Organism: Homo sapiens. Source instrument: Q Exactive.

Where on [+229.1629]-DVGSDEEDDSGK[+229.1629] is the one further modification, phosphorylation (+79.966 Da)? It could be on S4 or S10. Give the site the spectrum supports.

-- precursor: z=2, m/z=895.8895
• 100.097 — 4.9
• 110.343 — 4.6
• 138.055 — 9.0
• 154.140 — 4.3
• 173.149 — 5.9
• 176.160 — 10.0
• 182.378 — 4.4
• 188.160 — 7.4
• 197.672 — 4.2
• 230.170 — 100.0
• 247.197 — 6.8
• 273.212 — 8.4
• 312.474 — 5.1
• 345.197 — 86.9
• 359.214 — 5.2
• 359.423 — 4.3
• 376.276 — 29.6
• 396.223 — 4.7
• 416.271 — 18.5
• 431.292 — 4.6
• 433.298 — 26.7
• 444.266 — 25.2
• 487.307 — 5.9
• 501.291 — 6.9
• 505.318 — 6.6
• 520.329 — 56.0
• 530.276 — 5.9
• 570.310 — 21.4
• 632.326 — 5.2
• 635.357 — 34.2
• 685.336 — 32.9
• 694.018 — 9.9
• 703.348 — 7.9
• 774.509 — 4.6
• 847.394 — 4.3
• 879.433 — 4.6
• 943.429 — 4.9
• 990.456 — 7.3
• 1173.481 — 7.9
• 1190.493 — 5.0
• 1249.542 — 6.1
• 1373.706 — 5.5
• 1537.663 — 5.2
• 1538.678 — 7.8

Take y3 at 520.329, y4 at 635.357 and y6 at 879.433: this evidence fits S4 and not S10. S4 is the site: [+229.1629]-DVGS[+79.9663]DEEDDSGK[+229.1629].

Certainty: 99%
Matched peaks:
230.170: tag ion
345.197: b1
520.329: y3
635.357: y4
685.336: b5-H3PO4
376.276: y1
433.298: y2
444.266: b2
570.310: b4-H3PO4
416.271: a2
1173.481: b9-H3PO4
990.456: y7-H2O
501.291: b3
1249.542: y10-H3PO4
943.429: b7-H3PO4
879.433: y6